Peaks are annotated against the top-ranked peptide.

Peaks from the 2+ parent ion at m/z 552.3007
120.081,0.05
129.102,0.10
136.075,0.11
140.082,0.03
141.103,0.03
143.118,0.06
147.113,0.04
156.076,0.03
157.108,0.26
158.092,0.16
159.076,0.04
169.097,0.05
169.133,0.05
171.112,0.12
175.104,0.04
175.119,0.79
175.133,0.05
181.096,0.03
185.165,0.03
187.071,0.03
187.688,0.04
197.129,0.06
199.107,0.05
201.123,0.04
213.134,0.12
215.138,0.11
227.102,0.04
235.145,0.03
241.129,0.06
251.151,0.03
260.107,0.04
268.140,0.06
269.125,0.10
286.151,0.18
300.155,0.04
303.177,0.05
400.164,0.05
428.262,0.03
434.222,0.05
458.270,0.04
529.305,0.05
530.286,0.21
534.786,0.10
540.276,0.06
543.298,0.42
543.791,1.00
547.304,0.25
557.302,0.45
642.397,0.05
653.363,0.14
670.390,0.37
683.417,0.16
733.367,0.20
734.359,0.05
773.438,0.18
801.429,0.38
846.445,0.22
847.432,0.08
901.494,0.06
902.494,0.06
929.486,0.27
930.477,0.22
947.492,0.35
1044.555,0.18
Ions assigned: 143.118 (int IG-28), 157.108 (y1-18), 158.092 (y1-17), 159.076 (int GE-28), 171.112 (int IG), 175.119 (y1), 187.071 (int GE), 197.129 (int TI-18), 215.138 (int TI), 241.129 (b2-17), 260.107 (int MQ), 286.151 (y2-17), 300.155 (int IGE), 303.177 (y2), 428.262 (b4), 434.222 (y3), 529.305 (a5), 540.276 (b5-17), 543.298 (prec-18(2+)), 543.791 (prec-17(2+)), 547.304 (y4), 557.302 (b5), 642.397 (a6), 653.363 (b6-17), 670.390 (b6), 733.367 (y6), 734.359 (y6 isotope), 773.438 (a7), 801.429 (b7), 846.445 (y7), 901.494 (a8), 902.494 (a8 isotope), 929.486 (b8), 930.477 (y8-17), 947.492 (y8)
Top hit: RTIGELMQR (firm, 99%)
Precursor error: -4.4 ppm | Explained intensity: 78% | Bond coverage: 8 of 8 | Precursor neutral mass: 1102.587 Da | Stretches of unproven order: none

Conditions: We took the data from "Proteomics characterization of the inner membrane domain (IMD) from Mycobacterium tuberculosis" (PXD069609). The sample originates from Mycobacterium tuberculosis TBR27. Membrane domains of Mycobacterium tuberculosis were separated by sucrose density gradient into the inner membrane domain (IMD) and the conventional plasma membrane-cell wall fraction (PM-CW). Proteomes were compared in biological triplicates. A separate IP experiment used PyrD-HA to purify IMD vesicles, with wild-type as negative control. Membrane fractions pelleted, SDS-PAGE short run, in-gel trypsin digestion; nanoLC on C18 column, 150 min gradient, Q Exactive DDA, HCD. Sample conditions: material: inner membrane domain fraction; medium: Middlebrook 7H9 with OADC. The enzyme used for digestion was trypsin. The instrument was Q Exactive.